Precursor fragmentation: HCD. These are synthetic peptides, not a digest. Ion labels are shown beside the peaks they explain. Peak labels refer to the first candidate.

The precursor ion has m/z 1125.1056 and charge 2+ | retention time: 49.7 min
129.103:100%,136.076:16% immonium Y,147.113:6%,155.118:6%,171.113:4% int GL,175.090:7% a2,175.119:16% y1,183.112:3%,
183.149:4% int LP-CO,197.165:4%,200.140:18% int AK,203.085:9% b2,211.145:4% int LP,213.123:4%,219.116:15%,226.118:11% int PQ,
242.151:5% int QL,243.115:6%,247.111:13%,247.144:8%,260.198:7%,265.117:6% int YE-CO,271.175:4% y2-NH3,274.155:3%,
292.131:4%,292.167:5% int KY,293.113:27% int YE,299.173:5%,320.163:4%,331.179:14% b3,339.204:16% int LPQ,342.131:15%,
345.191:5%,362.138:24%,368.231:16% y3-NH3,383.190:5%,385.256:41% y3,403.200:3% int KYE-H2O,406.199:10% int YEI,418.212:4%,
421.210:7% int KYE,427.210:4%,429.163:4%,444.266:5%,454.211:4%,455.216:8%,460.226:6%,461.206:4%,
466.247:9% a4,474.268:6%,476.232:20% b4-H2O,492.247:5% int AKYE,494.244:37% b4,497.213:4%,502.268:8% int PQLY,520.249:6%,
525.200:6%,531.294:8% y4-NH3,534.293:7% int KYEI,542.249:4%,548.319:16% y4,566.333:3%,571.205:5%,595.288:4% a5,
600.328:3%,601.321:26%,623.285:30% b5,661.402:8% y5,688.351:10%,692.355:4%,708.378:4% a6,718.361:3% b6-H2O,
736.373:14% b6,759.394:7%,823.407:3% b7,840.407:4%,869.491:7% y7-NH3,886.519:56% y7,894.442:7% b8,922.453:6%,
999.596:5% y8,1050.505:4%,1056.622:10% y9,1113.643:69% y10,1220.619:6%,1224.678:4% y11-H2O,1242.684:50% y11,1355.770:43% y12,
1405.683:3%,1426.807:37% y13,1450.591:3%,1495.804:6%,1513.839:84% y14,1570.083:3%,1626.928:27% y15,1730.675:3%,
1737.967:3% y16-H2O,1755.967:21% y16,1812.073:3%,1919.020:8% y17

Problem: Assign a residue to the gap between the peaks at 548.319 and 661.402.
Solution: Observed difference: 113.083. Matching residue: leucine or isoleucine (L/I). Residue mass: 113.084.

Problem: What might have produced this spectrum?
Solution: {"MAKYEISALEGGLPQLYPLR": "99%"}

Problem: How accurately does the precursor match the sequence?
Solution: That is an error of +1.8 ppm, since the calculated m/z is 1125.1036.